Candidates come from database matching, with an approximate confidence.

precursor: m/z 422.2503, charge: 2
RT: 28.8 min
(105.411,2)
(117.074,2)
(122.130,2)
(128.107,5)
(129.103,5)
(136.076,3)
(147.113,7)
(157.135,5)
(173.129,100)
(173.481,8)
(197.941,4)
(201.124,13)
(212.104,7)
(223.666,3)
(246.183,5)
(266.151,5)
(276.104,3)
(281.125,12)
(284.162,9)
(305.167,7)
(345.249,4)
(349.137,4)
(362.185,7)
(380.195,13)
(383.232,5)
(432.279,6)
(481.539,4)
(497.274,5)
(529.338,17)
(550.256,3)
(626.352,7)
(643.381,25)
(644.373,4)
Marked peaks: 147.113: y1 +K, 246.183: y2 +V, 345.249: y3 +V, 432.279: y4 +S, 529.338: y5 +P, 643.381: y6 +N, 201.124: b2 +SI, 129.103: y1-H2O, 626.352: y6-NH3, 173.129: a2, 212.104: int. NP, 266.151: int. PSV-H2O, 284.162: int. PSV, 383.232: int. PSVV
Ranking:
#1 SINPSVVK (confidence 99%)
Mods: none; Elemental formula: C37H66N10O12; Calculated mass: 842.4862 Da; Explained intensity: 69%; Neutral mass: 842.486 Da; Residues whose order the peaks leave open: S1-I2

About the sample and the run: This sample is of Mytilus edulis origin. The enzyme used for digestion was trypsin. The instrument was Orbitrap Fusion.